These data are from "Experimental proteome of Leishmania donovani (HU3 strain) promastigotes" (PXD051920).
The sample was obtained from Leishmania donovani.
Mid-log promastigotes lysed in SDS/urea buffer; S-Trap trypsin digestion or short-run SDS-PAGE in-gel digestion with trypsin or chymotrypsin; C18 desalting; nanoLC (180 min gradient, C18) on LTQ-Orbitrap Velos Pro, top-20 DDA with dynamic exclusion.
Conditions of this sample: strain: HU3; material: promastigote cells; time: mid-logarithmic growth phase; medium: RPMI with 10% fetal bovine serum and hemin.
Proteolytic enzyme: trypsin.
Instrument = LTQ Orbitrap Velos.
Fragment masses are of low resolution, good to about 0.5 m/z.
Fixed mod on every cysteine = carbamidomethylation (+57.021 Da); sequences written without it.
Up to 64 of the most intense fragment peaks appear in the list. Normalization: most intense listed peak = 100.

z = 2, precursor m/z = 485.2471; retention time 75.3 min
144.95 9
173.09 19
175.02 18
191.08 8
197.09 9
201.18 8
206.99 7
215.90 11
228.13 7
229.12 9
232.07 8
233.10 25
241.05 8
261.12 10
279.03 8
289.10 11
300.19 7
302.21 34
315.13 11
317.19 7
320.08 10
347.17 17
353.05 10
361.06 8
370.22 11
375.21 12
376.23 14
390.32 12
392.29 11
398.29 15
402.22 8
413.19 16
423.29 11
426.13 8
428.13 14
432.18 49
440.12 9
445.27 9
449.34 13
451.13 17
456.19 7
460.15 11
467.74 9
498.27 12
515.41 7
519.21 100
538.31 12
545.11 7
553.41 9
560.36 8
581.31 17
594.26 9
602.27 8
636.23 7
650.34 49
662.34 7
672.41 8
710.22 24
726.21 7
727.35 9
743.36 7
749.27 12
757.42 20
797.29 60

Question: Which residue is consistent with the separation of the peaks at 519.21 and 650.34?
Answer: The two peaks differ by 131.13; this matches methionine (M), residue mass 131.04.

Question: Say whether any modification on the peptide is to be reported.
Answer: No reportable modification.

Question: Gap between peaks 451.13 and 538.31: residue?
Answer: Peak-to-peak difference 87.18; matches serine (S), residue mass 87.03.

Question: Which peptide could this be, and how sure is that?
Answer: ATFMSGSIR
Probability: 99%

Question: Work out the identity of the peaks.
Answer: a2 at 144.95, b2 at 173.09, y1 at 175.02, b3-H2O at 302.21, b3 at 320.08, y3 at 375.21, y4 at 432.18, b4 at 451.13, y5 at 519.21, b5 at 538.31, y6 at 650.34, y7 at 797.29

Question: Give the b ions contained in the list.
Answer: b2, b3, b4 and b5.

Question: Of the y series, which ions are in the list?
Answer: y1, y3, y4, y5, y6 and y7.

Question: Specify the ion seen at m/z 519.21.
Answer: That peak, m/z 519.21, is y5: the last 5 residues (SGSIR), charge 1+.